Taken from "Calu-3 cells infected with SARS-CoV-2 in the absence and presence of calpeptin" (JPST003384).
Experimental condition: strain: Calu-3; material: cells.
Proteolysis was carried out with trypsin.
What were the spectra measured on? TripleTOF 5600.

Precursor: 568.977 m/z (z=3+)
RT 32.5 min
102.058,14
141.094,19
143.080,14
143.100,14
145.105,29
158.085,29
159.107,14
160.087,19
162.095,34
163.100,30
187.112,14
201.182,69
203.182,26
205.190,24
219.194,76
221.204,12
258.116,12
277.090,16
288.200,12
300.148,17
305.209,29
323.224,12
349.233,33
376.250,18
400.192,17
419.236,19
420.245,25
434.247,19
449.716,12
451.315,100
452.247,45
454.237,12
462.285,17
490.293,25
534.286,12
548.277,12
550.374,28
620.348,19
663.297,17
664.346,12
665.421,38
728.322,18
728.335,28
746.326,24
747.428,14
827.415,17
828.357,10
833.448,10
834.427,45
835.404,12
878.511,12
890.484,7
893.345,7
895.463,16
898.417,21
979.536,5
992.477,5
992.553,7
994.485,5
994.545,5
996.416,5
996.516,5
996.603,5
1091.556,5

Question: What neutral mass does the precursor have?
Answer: 1703.909 Da; that is (m/z − 1.00728) times 3.

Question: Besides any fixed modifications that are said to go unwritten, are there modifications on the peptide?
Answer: Yes, specifically an iTRAQ 8-plex tag on the N-terminus, oxidation on M1, oxidation on M2 and an iTRAQ 8-plex tag on K10.

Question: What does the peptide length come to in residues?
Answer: Length: 10 residues.

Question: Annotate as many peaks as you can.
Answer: {"451.315": "y1", "550.374": "y2", "665.421": "y3", "878.511": "y6", "452.247": "b1", "728.322": "b3", "898.417": "b5", "834.427": "b5-CH4SO", "305.209": "intact tag"}

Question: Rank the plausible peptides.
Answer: [iTRAQ8plex]-M[Oxidation]M[Oxidation]EVAAADVK[iTRAQ8plex]
Reliability: almost certain

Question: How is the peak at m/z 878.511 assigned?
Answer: m/z 878.511 is labelled y6, which refers to the last 6 residues (AAADVK), charge 1+.

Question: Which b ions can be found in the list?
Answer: b1, b3 and b5.

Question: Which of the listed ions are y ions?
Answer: y1, y2, y3 and y6.